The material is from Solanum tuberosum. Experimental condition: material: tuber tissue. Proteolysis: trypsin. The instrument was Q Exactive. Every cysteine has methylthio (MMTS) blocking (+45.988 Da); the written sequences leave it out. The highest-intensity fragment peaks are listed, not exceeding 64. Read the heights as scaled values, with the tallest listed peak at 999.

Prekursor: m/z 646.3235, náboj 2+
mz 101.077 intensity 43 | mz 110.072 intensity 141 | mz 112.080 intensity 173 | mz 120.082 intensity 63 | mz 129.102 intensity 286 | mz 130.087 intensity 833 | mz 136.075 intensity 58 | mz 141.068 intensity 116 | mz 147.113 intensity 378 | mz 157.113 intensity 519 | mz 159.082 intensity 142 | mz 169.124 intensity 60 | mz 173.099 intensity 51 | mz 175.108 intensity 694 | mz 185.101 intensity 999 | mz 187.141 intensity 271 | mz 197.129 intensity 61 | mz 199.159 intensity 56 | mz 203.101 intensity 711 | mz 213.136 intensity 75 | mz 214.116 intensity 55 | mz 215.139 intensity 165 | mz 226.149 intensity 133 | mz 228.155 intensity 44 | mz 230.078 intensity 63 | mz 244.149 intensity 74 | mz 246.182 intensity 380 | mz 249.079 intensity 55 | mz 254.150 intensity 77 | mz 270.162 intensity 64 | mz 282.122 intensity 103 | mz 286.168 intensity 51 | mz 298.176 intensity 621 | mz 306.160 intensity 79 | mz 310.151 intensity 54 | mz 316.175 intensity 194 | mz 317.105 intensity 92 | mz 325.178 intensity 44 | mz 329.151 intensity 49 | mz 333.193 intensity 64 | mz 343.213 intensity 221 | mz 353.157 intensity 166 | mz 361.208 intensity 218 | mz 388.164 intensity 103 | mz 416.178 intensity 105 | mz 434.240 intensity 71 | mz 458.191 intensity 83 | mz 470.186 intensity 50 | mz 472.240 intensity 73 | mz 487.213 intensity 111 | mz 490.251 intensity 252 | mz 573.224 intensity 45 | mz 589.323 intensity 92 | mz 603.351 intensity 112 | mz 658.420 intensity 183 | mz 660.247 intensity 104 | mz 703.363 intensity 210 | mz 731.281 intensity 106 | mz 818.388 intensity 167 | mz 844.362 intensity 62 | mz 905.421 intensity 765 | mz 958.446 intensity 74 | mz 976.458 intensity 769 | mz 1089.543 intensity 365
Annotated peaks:
y1-H2O 129.10
y1-NH3 130.09
y1 147.11
a2 175.11
int TL-H2O 197.13
b2 203.10
int TL 215.14
int DN 230.08
y2 246.18
b3-H2O 298.18
y3 361.21
int SDNV 416.18
int DNVE 458.19
y4-H2O 472.24
y4 490.25
y5 589.32
y6 703.36
y7 818.39
y8 905.42
y9-H2O 958.45
y9 976.46
y10 1089.54
Leading candidate: TTLASDNVEDVK
Confidence in the match: 0.99
Alternatives: none
PTMs: none | Theoretical neutral mass: 1290.6303 Da | Error: +1.6 ppm | Backbone bonds with an ion: 10 of 11 | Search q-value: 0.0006 | From protein: Histidine kinase/HSP90-like ATPase domain-containing protein (KY290_022828, A0ABQ7V5I5) | Protein positions: 647-658 | Protein's organism: Solanum tuberosum